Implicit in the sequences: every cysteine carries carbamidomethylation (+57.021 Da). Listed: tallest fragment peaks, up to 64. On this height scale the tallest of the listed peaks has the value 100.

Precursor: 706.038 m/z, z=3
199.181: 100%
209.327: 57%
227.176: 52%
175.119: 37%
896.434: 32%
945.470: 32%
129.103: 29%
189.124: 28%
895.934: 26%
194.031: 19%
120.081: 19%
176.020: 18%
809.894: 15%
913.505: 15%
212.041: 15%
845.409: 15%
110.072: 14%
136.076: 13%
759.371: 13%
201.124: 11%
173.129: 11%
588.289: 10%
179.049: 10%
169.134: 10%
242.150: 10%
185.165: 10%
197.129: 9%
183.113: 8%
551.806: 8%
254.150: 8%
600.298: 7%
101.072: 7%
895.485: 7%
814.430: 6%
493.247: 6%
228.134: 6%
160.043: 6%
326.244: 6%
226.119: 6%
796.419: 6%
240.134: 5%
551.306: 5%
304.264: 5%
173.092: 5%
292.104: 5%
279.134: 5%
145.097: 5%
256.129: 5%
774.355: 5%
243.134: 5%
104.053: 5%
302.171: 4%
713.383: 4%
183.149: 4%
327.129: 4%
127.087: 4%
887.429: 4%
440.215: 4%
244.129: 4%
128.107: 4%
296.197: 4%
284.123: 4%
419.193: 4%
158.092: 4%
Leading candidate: IIVTATGCSGIIRGEHFER, 0.99
Elemental formula: C91H150N28O28S; Cleavages seen: 9 of 18; Order not shown by the fragments: G7-R13, G14-E15, F17-E18
Annotated peaks: 110.072 imm(H), 120.081 imm(F), 145.097 internal-TA-CO, 158.092 y1-NH3, 173.092 internal-TA, 173.129 internal-VT-CO, 175.119 y1, 183.113 internal-VT-H2O, 199.181 a2, 201.124 internal-VT, 226.119 y3^2+, 227.176 b2, 326.244 b3, 588.289 y4, 759.371 y13^2+, 774.355 y6, 809.894 y14^2+, 845.409 y15^2+, 887.429 y16-NH3^2+, 895.934 y16^2+, 896.434 y16^2+ isotope, 945.470 y17^2+

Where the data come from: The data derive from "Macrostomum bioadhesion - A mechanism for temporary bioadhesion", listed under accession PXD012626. This one is from Macrostomum lignano. Conditions of this sample: strain: DV1. enzyme=trypsin. Instrument: Q Exactive (fragmentation by HCD).